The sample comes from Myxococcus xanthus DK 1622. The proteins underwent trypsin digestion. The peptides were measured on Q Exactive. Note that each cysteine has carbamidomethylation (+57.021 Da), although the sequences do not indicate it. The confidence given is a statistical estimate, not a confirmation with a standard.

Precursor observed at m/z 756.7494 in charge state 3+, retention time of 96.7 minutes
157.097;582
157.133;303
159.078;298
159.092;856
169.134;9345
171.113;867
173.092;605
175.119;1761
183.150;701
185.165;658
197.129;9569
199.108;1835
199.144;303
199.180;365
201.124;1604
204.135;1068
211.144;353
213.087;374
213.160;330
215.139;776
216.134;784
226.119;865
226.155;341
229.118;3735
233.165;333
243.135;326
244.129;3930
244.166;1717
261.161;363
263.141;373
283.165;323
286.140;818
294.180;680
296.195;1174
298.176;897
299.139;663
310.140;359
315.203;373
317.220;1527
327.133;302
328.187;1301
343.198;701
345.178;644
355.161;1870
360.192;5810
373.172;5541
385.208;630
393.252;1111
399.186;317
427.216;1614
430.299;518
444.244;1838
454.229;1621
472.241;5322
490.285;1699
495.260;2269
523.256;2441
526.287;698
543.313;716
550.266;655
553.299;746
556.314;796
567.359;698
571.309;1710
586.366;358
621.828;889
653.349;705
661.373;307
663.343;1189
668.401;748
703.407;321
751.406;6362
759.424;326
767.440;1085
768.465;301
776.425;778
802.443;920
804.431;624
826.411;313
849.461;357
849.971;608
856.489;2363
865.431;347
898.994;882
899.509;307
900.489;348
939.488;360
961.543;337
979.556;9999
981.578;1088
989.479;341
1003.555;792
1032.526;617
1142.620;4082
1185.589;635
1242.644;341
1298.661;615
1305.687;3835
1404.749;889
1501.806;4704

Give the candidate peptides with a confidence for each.
SGVEVVPVPVYYPDVTHILGK
How sure: 0.99

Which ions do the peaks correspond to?
204.135 -> y2 | 317.220 -> y3 | 430.299 -> y4 | 567.359 -> y5 | 668.401 -> y6 | 979.556 -> y9 | 490.285 -> y9 2+ | 1142.620 -> y10 | 1305.687 -> y11 | 653.349 -> y11 2+ | 1404.749 -> y12 | 1501.806 -> y13 | 751.406 -> y13 2+ | 849.461 -> y15 2+ | 898.994 -> y16 2+ | 244.129 -> b3 | 373.172 -> b4 | 472.241 -> b5 | 571.309 -> b6 | 767.440 -> b8 | 961.543 -> y9-H2O | 226.119 -> b3-H2O | 355.161 -> b4-H2O | 454.229 -> b5-H2O | 553.299 -> b6-H2O | 216.134 -> a3 | 345.178 -> a4 | 444.244 -> a5 | 543.313 -> a6 | 157.097 -> GV internal | 169.134 -> VP-CO internal | 171.113 -> LG internal | 197.129 -> VP internal | 199.144 -> VV internal | 201.124 -> VT internal | 213.087 -> PD internal | 229.118 -> VE internal | 263.141 -> VY internal | 286.140 -> GVE internal | 294.180 -> PVP internal | 296.195 -> VVP internal | 299.139 -> YY-CO internal | 327.133 -> YY internal | 328.187 -> VEV internal | 360.192 -> PVY internal | 385.208 -> GVEV internal | 393.252 -> VPVP internal | 523.256 -> PVYY internal | 550.266 -> PDVTH internal | 556.314 -> PVPVY internal | 663.343 -> PDVTHI internal | 849.971 -> y15 2+ iso1

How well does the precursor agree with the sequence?
The mass error is +2.7 ppm, as the calculated m/z is 756.7473.

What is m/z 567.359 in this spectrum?
m/z 567.359 is due to y5, that is, the last 5 residues (HILGK), charge 1+.